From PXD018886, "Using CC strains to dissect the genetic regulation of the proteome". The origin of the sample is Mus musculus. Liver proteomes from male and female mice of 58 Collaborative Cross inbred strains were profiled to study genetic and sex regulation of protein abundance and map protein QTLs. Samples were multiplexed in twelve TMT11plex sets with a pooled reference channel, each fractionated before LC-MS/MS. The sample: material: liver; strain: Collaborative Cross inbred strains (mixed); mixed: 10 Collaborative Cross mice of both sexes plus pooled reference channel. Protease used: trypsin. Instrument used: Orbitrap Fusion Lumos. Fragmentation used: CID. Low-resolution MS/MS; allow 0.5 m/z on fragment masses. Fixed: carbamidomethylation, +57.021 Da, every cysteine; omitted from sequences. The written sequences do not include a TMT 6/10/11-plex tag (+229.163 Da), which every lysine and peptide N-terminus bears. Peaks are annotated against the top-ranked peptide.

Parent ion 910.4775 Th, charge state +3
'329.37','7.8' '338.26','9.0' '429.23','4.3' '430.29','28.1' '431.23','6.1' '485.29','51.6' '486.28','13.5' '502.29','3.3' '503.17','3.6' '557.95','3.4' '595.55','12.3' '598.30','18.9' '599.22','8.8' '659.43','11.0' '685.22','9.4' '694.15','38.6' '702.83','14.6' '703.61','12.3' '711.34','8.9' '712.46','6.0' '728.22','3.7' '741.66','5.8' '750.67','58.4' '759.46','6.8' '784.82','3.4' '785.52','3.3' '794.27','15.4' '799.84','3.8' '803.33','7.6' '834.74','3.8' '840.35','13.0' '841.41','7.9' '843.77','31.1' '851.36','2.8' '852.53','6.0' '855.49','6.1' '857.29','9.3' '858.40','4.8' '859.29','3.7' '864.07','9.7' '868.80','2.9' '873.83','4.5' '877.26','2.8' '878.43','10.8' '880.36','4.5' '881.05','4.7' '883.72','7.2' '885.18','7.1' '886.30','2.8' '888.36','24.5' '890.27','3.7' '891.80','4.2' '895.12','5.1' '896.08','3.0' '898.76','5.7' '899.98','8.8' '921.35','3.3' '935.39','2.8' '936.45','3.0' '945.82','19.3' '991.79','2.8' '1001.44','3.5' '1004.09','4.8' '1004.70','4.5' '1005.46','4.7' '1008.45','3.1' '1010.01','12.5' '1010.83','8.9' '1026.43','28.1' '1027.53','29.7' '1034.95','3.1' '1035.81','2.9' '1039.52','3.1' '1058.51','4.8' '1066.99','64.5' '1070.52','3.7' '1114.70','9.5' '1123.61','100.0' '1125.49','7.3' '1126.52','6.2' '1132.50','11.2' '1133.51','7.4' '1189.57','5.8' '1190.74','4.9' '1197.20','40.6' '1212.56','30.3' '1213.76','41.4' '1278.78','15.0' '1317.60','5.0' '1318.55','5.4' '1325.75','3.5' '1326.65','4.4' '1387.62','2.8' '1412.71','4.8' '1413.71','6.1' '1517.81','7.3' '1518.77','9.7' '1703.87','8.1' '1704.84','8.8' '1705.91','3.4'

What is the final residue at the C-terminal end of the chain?
Arginine, written R.

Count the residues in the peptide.
The peptide has 22 residues.

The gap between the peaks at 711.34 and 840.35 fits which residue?
The gap comes to 129.01. The residue that fits is glutamate (E), residue mass 129.04.

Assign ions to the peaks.
| m/z | ion |
|---|---|
| 338.26 | y_2 |
| 430.29 | b_2 |
| 431.23 | b_2 M+1 |
| 485.29 | y_3 |
| 486.28 | y_3 M+1 |
| 598.30 | y_4 |
| 599.22 | y_4 M+1 |
| 659.43 | b_11 2+ |
| 685.22 | b_5 |
| 702.83 | b_12 2+ |
| 711.34 | y_5 |
| 750.67 | b_13-H2O 2+ |
| 759.46 | b_13 2+ |
| 840.35 | y_6 |
| 841.41 | y_6 M+1 |
| 852.53 | b_15 2+ |
| 857.29 | b_7 |
| 858.40 | b_7 M+1 |
| 945.82 | b_16 2+ |
| 1008.45 | y_7-H2O |
| 1010.01 | b_17 2+ |
| 1026.43 | y_7 |
| 1066.99 | b_18 2+ |
| 1125.49 | y_8 |
| 1126.52 | y_8 M+1 |
| 1132.50 | b_9 |
| 1133.51 | b_9 M+1 |
| 1189.57 | b_10 |
| 1190.74 | b_10 M+1 |
| 1212.56 | y_9 |
| 1317.60 | b_11 |
| 1325.75 | y_10 |
| 1387.62 | b_12-NH3 |
| 1412.71 | y_11 |
| 1517.81 | b_13 |
| 1703.87 | b_15 |
| 1704.84 | b_15 M+1 |

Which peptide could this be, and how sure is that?
VTPGTGDFQGQSISVWELLFYR
Certainty: very high

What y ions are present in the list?
y2, y3, y4, y5, y6, y7, y8, y9, y10 and y11.

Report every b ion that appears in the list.
b2, b5, b7, b9, b10, b11, b12, b13, b15, b16, b17 and b18.